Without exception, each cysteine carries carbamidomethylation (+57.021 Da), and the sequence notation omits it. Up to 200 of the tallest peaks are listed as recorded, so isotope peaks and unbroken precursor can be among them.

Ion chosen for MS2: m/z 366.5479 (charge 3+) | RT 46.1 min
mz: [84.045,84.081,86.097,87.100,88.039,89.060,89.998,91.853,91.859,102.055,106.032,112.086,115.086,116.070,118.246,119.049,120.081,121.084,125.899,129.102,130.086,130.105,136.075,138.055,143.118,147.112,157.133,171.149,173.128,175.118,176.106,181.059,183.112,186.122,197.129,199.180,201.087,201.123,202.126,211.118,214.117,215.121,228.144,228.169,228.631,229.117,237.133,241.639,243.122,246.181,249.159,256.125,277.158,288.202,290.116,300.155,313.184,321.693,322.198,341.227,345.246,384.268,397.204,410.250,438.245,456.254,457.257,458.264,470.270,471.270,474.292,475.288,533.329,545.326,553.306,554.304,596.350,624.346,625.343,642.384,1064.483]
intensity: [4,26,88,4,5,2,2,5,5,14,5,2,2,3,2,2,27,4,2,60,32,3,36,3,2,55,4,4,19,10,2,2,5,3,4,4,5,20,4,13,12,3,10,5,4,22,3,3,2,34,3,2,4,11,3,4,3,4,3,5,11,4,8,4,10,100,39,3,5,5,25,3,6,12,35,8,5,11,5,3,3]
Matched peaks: 147.112 (y1 +K) | 246.181 (y2 +V) | 345.246 (y3 +V) | 173.128 (y3^2+) | 474.292 (y4 +E) | 545.326 (y5 +A) | 642.384 (y6 +P) | 321.693 (y6^2+) | 228.144 (b2 +AR) | 341.227 (b3 +L) | 456.254 (b4 +D) | 228.631 (b4^2+) | 553.306 (b5 +P) | 277.158 (b5^2+) | 624.346 (b6 +A) | 129.102 (y1-H2O) | 130.086 (y1-NH3) | 228.169 (y2-H2O) | 313.184 (y6-NH3^2+) | 211.118 (b2-NH3) | 438.245 (b4-H2O) | 596.350 (a6) | 201.087 (int. AE) | 201.123 (int. LD-CO) | 229.117 (int. LD) | 300.155 (int. AEV) | 397.204 (int. LDPA) | 84.045 (immonium E-H2O) | 84.081 (immonium K-NH3) | 86.097 (immonium L/I) | 88.039 (immonium D) | 102.055 (immonium E) | 112.086 (immonium R-NH3) | 87.100 (immonium L/I isotope) | 130.105 (y1-H2O isotope) | 202.126 (int. LD-CO isotope) | 322.198 (y6^2+ isotope) | 457.257 (b4 isotope) | 458.264 (b4 2nd isotope) | 554.304 (b5 isotope)
ID: ARLDPAEVVK, probability 99%
Modifications: none | Elemental formula: C48H84N14O15 | Calculated monoisotopic mass: 1096.6241 Da | Intensity explained: 77% | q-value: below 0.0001 | Precursor neutral mass: 1096.622 Da | Stretches of unproven order: A1-R2

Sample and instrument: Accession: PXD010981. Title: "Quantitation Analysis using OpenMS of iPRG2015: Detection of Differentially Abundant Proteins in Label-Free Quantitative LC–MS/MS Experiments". The specimen is from Saccharomyces cerevisiae. Experimental condition: strain: S288c (ATCC 204508); material: tryptic digest of whole cells with spiked-in protein digests; spike-in mixture: sample 1. Enzyme used for proteolysis: trypsin. Run on Q Exactive, fragmented with HCD.